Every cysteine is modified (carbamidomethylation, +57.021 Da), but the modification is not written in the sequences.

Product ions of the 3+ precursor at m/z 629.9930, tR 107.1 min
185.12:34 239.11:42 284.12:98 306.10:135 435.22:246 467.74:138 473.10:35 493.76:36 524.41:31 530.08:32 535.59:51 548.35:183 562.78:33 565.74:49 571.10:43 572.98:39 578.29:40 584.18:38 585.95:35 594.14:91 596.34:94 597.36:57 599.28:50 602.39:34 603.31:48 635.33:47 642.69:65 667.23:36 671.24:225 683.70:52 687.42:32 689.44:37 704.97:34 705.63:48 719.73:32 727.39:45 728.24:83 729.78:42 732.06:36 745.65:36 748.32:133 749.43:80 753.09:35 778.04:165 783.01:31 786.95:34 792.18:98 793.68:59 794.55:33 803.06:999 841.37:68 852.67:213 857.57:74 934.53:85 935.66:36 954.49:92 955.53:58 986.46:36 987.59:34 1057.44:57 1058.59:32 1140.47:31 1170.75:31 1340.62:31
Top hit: AIVPSGASTGIWEALEMR
Certainty: secure
Mods: none; Chemical formula: C83H134N22O26S; Share of listed intensity explained: 66%; Backbone bonds with an ion: 12 of 17; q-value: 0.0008; Measured neutral mass: 1886.957 Da; Cleavage: one end was not made by the enzyme; Residues the ladder does not order: A1-I2, P4-A7, T9-G10
Peaks accounted for: 803.06 y15++, 435.22 y3, 671.24 b14++, 852.67 y16++, 548.35 y4, 467.74 y7++, 306.10 y2, 748.32 y6, 284.12 b3, 792.18 b16++, 596.34 b7, 954.49 b11, 934.53 y7, 749.43 y6 isotope, 857.57 b17++, 841.37 b10, 955.53 b11 isotope, 603.31 y10++, 635.33 b13++, 727.39 b15++, 578.29 b7-H2O, 935.66 y7 isotope, 185.12 b2, 524.41 y8++, 1340.62 b14, 1140.47 b12, 783.01 b16-H2O++

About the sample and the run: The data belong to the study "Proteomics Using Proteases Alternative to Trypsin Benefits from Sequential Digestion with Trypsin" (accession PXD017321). Sample source (organism): Schizosaccharomyces pombe OY26. Recorded for this sample: strain: oy26; material: whole cell lysate; extract: in-gel digest with AspN. Proteins were cut into peptides with Asp-N. Instrument = LTQ Orbitrap Elite; fragmentation = CID. Expect fragment mass errors of up to 0.5 m/z.